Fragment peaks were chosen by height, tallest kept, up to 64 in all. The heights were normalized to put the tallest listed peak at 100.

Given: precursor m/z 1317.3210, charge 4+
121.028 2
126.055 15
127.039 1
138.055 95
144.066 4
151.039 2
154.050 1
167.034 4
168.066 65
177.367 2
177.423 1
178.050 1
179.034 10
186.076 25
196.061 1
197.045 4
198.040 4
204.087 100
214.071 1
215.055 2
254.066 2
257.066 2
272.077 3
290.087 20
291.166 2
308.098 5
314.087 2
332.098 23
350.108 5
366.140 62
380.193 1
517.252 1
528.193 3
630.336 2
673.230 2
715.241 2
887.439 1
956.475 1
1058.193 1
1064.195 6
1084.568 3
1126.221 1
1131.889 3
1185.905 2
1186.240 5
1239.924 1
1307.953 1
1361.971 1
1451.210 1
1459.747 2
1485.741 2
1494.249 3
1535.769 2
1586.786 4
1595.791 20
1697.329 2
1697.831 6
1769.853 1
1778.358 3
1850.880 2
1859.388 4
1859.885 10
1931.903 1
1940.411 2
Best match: ELHHLQEQN[+2277.7888]VSNVFLDKEEFFIGSK picked at isotope +1
Confidence in the match: probable, 90%
Mods: an N-glycan of composition HexNAc5Hex4NeuGc2 on N9; Formula: C221H342N42O105; Monoisotopic mass: 5264.2713 Da; Explained intensity: 80%; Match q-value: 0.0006; Protein: Ceruloplasmin (Cp, Q61147); Residues: 749-773; Organism: Mus musculus; Residues the ladder does not order: E1-H3, Q6-E7, Q8-V13, F14-D16, E18-I22, G23-K25
Ion assignments: 291.166 is y3, 956.475 is y8, 1084.568 is y9, 1459.747 is y12, 380.193 is b3, 517.252 is b4, 630.336 is b5, 887.439 is b7, 138.055 is ox HexNAc fragment, 144.066 is ox HexNAc fragment, 168.066 is ox HexNAc-2H2O, 186.076 is ox HexNAc-H2O, 204.087 is ox HexNAc, 290.087 is ox NeuGc-H2O, 308.098 is ox NeuGc, 366.140 is ox HexHexNAc, 528.193 is ox Hex2HexNAc, 1064.195 is Y1^3, 1131.889 is Y2^3, 1185.905 is Y3^3, 1239.924 is Y4^3, 1494.249 is Y0^2, 1595.791 is Y1^2, 1697.329 is Y2^2, 1778.358 is Y3^2, 1859.388 is Y4^2, 1940.411 is Y5^2, 1186.240 is Y3^3+i, 1697.831 is Y2^2+i, 1859.885 is Y4^2+i

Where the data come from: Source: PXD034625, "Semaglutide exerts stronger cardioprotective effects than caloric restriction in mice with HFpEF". The biological source of the sample is Mus musculus. Proteins from plasma digested with trypsin, peptides fractionated offline (Dionex Ultimate 3000), separated by Easy-nLC 1200 and measured on Orbitrap Exploris 480 or Q Exactive HF; DDA library runs, DIA for samples. Conditions of this sample: material: blood plasma. Proteins were digested with trypsin. Fragmentation method: HCD.